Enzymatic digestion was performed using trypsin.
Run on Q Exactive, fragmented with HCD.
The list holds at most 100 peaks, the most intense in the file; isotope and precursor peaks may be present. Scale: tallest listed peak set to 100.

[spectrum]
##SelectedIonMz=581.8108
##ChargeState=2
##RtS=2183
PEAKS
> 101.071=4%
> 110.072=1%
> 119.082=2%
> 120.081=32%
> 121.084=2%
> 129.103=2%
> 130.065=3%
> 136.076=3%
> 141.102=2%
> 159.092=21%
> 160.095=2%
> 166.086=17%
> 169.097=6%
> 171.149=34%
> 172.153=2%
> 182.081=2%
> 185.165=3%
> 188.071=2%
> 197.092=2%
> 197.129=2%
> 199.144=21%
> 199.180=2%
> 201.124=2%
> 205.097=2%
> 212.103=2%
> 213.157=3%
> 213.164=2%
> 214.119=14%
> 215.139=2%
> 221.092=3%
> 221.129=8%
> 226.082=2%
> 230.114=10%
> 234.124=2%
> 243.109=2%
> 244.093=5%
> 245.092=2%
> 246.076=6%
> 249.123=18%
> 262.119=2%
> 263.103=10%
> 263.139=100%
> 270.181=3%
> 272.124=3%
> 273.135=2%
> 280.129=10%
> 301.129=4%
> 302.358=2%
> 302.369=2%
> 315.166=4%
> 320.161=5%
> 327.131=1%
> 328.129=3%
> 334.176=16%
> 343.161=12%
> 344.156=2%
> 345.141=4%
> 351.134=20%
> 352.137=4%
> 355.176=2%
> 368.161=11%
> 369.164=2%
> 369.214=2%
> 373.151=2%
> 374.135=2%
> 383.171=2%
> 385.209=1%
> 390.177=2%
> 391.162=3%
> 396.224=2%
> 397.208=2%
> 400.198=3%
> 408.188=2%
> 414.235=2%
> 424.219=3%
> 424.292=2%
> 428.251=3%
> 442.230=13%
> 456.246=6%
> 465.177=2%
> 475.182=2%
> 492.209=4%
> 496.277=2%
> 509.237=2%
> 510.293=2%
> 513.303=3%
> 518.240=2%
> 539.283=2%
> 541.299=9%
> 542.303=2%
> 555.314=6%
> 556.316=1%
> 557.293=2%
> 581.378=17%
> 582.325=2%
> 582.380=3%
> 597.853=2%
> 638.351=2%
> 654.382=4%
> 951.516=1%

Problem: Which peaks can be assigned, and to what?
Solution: y1 +F = 166.086 | y2 +N = 280.129 | y3 +Q = 408.188 | y4 +T = 509.237 | b2 +VV = 199.144 | b3 +A = 270.181 | b5 +GD = 442.230 | b6 +V = 541.299 | b7 +I = 654.382 | y2-H2O = 262.119 | y2-NH3 = 263.103 | y3-H2O = 390.177 | y3-NH3 = 391.162 | y4-NH3 = 492.209 | b5-H2O = 424.219 | a2 = 171.149 | a5 = 414.235 | a6 = 513.303 | internal-AGD = 244.093 | internal-GDV = 272.124 | internal-VAGD = 343.161 | internal-TQN = 344.156 | internal-GDVI = 385.209 | imm Q = 101.071 | imm F = 120.081 | imm F M+1 = 121.084 | a2 M+1 = 172.153 | b6 M+1 = 542.303

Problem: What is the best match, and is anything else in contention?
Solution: VVAGDVITQNF (confidence 99%)

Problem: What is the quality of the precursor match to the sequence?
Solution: The m/z should be 581.8088 in theory, so the error is +3.5 ppm.

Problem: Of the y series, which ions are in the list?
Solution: y1, y2, y3 and y4.